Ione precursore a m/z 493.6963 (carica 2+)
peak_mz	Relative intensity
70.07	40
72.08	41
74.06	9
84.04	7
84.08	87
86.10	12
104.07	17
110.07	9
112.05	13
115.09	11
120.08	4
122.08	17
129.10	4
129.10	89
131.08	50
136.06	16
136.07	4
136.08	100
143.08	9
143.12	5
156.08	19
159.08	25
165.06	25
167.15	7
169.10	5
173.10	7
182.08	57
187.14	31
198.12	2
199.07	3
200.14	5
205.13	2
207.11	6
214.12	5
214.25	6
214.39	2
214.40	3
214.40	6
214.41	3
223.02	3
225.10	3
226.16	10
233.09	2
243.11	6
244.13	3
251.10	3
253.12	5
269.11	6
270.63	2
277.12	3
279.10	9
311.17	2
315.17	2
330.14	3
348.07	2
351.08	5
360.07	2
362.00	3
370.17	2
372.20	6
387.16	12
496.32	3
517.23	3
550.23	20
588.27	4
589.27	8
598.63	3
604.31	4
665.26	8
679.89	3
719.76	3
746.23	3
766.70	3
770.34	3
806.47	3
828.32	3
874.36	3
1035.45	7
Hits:
#1 SAYDYGSSH	near certain
Chemical formula: C42H55N11O17
Precursor mass error: +0.3 ppm
Matched intensity: 27%
Backbone bonds with an ion: 7 of 8
Organism: Homo sapiens
Stretches of unproven order: S1-A2
Ions assigned: 110.07 [Imm-H] | 131.08 [a2] | 136.08 [Imm-Y] | 156.08 [y1] | 159.08 [b2] | 225.10 [y2-H2O] | 243.11 [y2] | 330.14 [y3] | 387.16 [y4] | 550.23 [y5] | 665.26 [y6] | 828.32 [y7]

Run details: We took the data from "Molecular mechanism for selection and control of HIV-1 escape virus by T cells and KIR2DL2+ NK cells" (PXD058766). Species in the dataset: Homo sapiens and Human immunodeficiency virus 1. Recorded for this sample: strain: CD4.221-C*12:02; material: B lymphoblastoid cells; treatment: HIV-1 NL4-3 PolV472A infection; genotype: virus Pol V472A mutant; time: 3 days post infection; extract: HLA class I peptides (W6/32 immunoprecipitation); fraction: odd fraction pool. Protease: none. Spectra were acquired on Q Exactive HF.